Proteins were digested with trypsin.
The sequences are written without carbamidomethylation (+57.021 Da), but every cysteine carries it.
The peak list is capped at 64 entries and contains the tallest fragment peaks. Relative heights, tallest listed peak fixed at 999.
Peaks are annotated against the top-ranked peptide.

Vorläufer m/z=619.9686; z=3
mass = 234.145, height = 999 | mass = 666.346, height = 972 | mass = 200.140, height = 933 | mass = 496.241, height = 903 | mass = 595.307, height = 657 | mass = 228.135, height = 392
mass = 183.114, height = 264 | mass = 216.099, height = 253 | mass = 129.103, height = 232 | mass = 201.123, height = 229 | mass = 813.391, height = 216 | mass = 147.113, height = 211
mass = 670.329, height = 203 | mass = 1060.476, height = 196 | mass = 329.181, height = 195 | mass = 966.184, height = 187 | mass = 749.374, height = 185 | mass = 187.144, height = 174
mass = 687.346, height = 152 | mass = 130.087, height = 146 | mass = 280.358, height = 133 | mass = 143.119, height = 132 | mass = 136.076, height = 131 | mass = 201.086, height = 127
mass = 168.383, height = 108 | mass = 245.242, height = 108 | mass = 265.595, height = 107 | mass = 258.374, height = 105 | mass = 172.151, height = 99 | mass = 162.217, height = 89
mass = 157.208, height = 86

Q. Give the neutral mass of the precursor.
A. That works out to 1856.884 Da: (m/z − 1.00728) × 3.

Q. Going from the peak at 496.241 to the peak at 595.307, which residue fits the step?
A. A residue mass of 99.068, that of valine (V), matches the observed gap of 99.066.

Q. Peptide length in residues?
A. The peptide is 16 residues long.

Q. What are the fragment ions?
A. 147.11 y1, 234.15 y2, 496.24 y4, 595.31 y5, 666.35 y6, 813.39 y7, 228.14 b2, 329.18 b3, 687.35 b6, 129.10 y1-H2O, 130.09 y1-NH3, 670.33 b6-NH3, 200.14 a2, 216.10 int TN

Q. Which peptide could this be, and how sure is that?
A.
1) NLTNLMLNMM(ox)AVFDSK | very likely, 85%
2) NLTNLMLNM(ox)MAVFDSK | long shot, 15%
The peaks do not settle the modification site.